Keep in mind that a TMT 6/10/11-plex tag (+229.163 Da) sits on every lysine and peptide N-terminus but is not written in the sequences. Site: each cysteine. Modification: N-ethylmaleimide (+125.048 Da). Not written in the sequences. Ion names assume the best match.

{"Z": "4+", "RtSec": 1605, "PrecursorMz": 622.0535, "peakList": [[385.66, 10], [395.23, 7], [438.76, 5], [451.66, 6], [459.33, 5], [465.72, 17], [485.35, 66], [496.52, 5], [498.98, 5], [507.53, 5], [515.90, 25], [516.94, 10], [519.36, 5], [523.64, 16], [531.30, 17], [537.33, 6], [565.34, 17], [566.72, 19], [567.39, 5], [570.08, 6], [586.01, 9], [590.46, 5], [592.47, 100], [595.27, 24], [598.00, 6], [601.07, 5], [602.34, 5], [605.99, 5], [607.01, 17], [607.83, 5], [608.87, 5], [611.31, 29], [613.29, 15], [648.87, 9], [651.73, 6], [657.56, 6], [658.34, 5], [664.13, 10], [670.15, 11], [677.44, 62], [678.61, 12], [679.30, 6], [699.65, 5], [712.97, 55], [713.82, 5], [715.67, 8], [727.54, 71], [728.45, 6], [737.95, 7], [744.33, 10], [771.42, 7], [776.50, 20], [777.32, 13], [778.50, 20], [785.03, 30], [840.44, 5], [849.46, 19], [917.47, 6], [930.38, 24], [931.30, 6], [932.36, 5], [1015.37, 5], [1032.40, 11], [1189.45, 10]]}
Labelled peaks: y12^2+ 592.47 | y13^2+ 648.87 | y14^2+ 677.44 | y15^2+ 712.97 | y16^2+ 778.50 | b5 744.33 | b6 930.38 | b9 1189.45 | b6 13C 931.30
Candidate peptides:
* GTCAGWMAGIPGHPGHNGTPGR [high, 90%]
Chemical formula: C104[13C]4H162N33[15N]O30S2
Precursor mass error: +4.3 ppm
Explained intensity: 31%
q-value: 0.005
Neutral mass: 2484.185 Da
Stretches of unproven order: G1-G5, P11-R22

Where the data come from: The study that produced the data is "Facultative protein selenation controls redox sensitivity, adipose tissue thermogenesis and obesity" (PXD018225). The sample material stems from Mus musculus. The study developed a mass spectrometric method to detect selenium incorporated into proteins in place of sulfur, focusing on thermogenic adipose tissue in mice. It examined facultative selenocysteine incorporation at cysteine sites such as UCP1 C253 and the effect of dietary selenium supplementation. Digestion was done with trypsin. Run on LTQ Orbitrap Velos, fragmented with CID. Fragment masses are of low resolution, good to about 0.5 m/z.